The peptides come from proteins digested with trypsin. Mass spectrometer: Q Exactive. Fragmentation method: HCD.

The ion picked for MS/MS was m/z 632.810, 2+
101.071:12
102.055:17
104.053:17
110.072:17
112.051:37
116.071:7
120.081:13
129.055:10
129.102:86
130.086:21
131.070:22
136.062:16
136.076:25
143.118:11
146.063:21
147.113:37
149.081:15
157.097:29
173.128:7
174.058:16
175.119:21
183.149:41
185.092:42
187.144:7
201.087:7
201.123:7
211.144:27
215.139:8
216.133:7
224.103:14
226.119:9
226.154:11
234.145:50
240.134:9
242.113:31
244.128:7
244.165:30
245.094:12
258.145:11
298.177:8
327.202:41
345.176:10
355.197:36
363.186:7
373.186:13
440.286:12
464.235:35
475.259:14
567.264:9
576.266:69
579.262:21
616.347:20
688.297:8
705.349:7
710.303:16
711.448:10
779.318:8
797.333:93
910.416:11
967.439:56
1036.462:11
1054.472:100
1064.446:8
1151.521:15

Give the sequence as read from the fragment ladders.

Precursor m/z = 632.810, charge = 2+, neutral mass = 1263.605 Da.

y ladder as read from the C-terminus, with water plus a proton (19.018) as the base:
y1 147.113: +128.095 = K
y2 234.145: +87.032 = S
y3 363.186: +129.041 = E
y4 464.235: +101.049 = T
y5 579.262: +115.027 = D
y6 710.303: +131.041 = M
y7 797.333: +87.030 = S
y8 910.416: +113.083 = L/I
y9 967.439: +57.023 = G
y10 1054.472: +87.033 = S
y11 1151.521: +97.049 = P
Last y ion to whole peptide (MH+): 113.09 = L/I

b fragments, read from the N-terminus, starting with one proton (1.007):
b2 211.144: +210.137 = possibly L/I + P
b3 298.177: +87.033 = S
b4 355.197: +57.020 = G

With a calculated mass of 1263.602 Da, LPSGISMDTESK is the matched peptide. The masses do not tell L from I, so that choice is not read from the ladders.

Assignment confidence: 0.99
Peak assignments: 102.055: immonium E, 104.053: immonium M, 129.102: y(1)-H2O, 130.086: y(1)-NH3, 147.113: y(1), 157.097: internal PS-CO, 173.128: internal IS-CO, 183.149: a(2), 185.092: internal PS, 201.123: internal IS, 211.144: b(2), 216.133: y(2)-H2O, 224.103: internal PSG-H2O, 234.145: y(2), 240.134: internal SGI-H2O, 242.113: internal PSG, 258.145: internal SGI, 298.177: b(3), 327.202: a(4), 345.176: y(3)-H2O, 355.197: b(4), 363.186: y(3), 464.235: y(4), 567.264: y(11)-H2O^2+, 576.266: y(11)^2+, 579.262: y(5), 710.303: y(6), 779.318: y(7)-H2O, 797.333: y(7), 910.416: y(8), 967.439: y(9), 1036.462: y(10)-H2O, 1054.472: y(10), 1151.521: y(11)